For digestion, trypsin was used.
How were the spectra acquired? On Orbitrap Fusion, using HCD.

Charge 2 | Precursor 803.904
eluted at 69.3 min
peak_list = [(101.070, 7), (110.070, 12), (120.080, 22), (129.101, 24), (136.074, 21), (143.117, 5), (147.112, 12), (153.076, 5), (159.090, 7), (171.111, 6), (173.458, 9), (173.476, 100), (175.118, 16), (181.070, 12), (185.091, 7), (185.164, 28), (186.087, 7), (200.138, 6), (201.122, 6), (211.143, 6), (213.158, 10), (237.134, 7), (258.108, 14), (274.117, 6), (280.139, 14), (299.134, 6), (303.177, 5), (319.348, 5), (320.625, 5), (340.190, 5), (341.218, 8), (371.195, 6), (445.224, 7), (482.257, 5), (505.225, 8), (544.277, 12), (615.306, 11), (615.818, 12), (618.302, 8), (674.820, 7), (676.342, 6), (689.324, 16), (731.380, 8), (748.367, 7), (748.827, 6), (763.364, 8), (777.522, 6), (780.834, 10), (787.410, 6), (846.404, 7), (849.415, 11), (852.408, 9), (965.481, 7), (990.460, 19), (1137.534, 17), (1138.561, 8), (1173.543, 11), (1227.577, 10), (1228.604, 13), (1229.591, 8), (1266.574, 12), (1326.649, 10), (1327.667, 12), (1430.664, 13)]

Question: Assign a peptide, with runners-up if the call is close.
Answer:
- VIQEFGSDILNEDK, 99%

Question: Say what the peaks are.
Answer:
| m/z | ion |
|---|---|
| 101.07 | imm. Q |
| 120.08 | imm. F |
| 129.10 | y1-H2O |
| 147.11 | y1 |
| 185.16 | a2 |
| 213.16 | b2 |
| 341.22 | b3 |
| 505.23 | y4 |
| 618.30 | y5 |
| 689.32 | y12-NH3 2+ |
| 731.38 | y6 |
| 846.40 | y7 |
| 990.46 | y9 |
| 1137.53 | y10 |
| 1266.57 | y11 |
| 1327.67 | b12-H2O |

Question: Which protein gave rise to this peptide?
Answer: Bifunctional coenzyme A synthase (ROHU_035847, A0A498L3R0), residues 397 to 410 (shared; other genes: 1).

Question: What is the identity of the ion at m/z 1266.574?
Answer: The peak at m/z 1266.574 is assigned to y11, which represents the last 11 residues (EFGSDILNEDK), charge 1+.

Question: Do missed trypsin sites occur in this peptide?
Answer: None.

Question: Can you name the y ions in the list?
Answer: y1, y4, y5, y6, y7, y9, y10 and y11.